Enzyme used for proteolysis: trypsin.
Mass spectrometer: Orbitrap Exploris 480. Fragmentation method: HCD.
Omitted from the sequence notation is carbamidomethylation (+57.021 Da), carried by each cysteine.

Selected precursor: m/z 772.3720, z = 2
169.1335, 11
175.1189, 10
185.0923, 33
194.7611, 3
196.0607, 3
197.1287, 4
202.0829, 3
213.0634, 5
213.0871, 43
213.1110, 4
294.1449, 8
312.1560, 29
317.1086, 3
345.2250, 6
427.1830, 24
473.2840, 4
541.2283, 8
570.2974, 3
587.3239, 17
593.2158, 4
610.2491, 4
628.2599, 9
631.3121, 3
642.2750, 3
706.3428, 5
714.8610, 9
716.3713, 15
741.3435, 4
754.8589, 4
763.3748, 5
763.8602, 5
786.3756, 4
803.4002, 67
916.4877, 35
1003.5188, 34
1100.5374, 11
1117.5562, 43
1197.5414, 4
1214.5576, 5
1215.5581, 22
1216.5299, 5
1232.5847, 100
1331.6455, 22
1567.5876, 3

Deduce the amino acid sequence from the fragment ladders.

Precursor: m/z 772.3720; charge: 2+; neutral mass: 1542.729 Da.

y ions in order from the C-terminus, measured from water plus a proton (19.018):
y1 175.1189: +156.1011 = R
y3 345.2250: +170.1061 = a gap that may be A + V, or G + L/I (this step gives no order)
y4 473.2840: +128.0590 = Q
y5 587.3239: +114.0399 = N
y6 716.3713: +129.0474 = E
y7 803.4002: +87.0289 = S
y8 916.4877: +113.0875 = L/I
y9 1003.5188: +87.0311 = S
y10 1117.5562: +114.0374 = N
y11 1232.5847: +115.0285 = D
y12 1331.6455: +99.0608 = V
Last y -> MH+ (whole peptide): 212.09 = a gap that may be D + P (this step gives no order)

b series, read from the N-terminus, starting from a proton (1.007):
b2 213.0871: +212.0798 = a gap that may be D + P (this step gives no order)
b3 312.1560: +99.0689 = V
b4 427.1830: +115.0270 = D
b5 541.2283: +114.0453 = N
b6 628.2599: +87.0316 = S
b7 741.3435: +113.0836 = L/I

The steps fix [212.0798 Da]VDNSLSENQ[170.1061 Da]R, where a mass stands for residues that they leave open. Read L as L or I.

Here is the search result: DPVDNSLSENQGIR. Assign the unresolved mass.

- DP: calculated 212.080, observed 212.0798
- GI: calculated 170.106, observed 170.1061
Whole peptide: calculated 1542.727 Da, measured 1542.729.

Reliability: very strong, 99%
Assigned peaks:
internal-PV-28 169.1335
y1 175.1189
a2 185.0923
internal-PV 197.1287
internal-NS 202.0829
b2 213.0871
b3-18 294.1449
b3 312.1560
internal-DNS 317.1086
y3 345.2250
b4 427.1830
y4 473.2840
b5 541.2283
y5-17 570.2974
y5 587.3239
b6-18 610.2491
b6 628.2599
y13-17^2 706.3428
y13^2 714.8610
y6 716.3713
b7 741.3435
precursor-18^2 763.3748
precursor-17^2 763.8602
y7-17 786.3756
y7 803.4002
y8 916.4877
y9 1003.5188
y10-17 1100.5374
y10 1117.5562
y11-17 1215.5581
y11 1232.5847
y12 1331.6455